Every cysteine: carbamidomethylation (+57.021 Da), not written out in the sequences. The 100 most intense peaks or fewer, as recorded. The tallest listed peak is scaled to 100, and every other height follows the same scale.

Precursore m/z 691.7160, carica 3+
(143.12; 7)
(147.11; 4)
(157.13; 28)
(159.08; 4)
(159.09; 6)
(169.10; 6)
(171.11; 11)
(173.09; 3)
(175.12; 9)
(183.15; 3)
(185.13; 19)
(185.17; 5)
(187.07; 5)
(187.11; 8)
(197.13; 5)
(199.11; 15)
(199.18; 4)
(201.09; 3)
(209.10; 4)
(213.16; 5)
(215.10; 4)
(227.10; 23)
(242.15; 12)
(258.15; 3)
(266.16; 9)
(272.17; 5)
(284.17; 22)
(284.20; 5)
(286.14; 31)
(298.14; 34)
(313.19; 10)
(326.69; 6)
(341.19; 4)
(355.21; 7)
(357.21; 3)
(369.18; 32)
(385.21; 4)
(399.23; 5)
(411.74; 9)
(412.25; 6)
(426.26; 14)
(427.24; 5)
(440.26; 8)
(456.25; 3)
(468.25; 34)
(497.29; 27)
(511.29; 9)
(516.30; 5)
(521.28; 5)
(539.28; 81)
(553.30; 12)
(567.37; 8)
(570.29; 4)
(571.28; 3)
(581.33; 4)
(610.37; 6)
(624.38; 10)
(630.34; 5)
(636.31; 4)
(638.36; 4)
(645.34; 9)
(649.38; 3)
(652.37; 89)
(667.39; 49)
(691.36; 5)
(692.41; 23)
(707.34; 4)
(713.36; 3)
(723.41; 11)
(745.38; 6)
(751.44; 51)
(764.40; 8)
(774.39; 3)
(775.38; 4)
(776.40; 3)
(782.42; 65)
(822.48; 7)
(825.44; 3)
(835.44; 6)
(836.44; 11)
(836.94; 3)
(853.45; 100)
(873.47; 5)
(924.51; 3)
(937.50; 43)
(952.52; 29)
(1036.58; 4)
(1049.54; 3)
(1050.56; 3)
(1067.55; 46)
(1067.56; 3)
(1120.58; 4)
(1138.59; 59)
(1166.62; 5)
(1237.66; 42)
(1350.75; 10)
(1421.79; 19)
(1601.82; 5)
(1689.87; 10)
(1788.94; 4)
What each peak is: 147.11 y1 +K, 284.17 y2 +H, 355.21 y3 +A, 497.29 y5 +AA, 610.37 y6 +L, 667.39 y7 +G, 782.42 y8 +D, 853.45 y9 +A, 952.52 y10 +V, 1067.55 y11 +D, 1138.59 y12 +A, 1237.66 y13 +V, 1350.75 y14 +I, 1421.79 y15 +A, 630.34 y20³⁺, 185.13 b2 +LA, 553.30 b6, 652.37 b7 +V, 723.41 b8 +A, 266.16 y2-H2O, 764.40 y8-H2O, 835.44 y9-H2O, 468.25 y10-NH3²⁺, 1049.54 y11-H2O, 1120.58 y12-H2O, 157.13 a2, 624.38 a7, 143.12 int(AV-CO), 159.08 int(AD-CO), 169.10 int(AP), 171.11 int(AV), 173.09 int(EA-CO), 185.17 int(IV-CO), 187.07 int(AD), 187.11 int(DV-CO), 199.11 int(PE-CO), 201.09 int(EA), 209.10 int(AH), 213.16 int(IV), 215.10 int(DV), 227.10 int(PE), 242.15 int(AAV), 284.20 int(VAI), 286.14 int(VAD), 298.14 int(APE), 313.19 int(AAVA), 369.18 int(APEA), 385.21 int(VADV), 399.23 int(IVAD), 539.28 int(PEAAVA)
First choice: LAPEAAVAIVADVADGLAAAHK
Chance of being right: 99%
Alternative assignments: -
Molecular formula: C92H153N25O29 | Precursor error: -0.2 ppm | Intensity explained: 74% | Protein match: non-specific serine/threonine protein kinase (prkC5, A0ABY3Z691) | Protein positions: 102-123 | Neutral mass: 2072.126 Da | Stretches of unproven order: L1-A2, P3-A6

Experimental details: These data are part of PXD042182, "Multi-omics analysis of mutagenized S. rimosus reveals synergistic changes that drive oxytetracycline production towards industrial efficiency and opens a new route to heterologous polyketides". The biological source of the sample is Streptomyces rimosus subsp. rimosus. Experimental condition: material: cells. The protein sample was treated with trypsin for digestion. MS instrument: Q Exactive HF. Processing: isotope clusters collapsed and converted to charge 1; other peaks left as measured.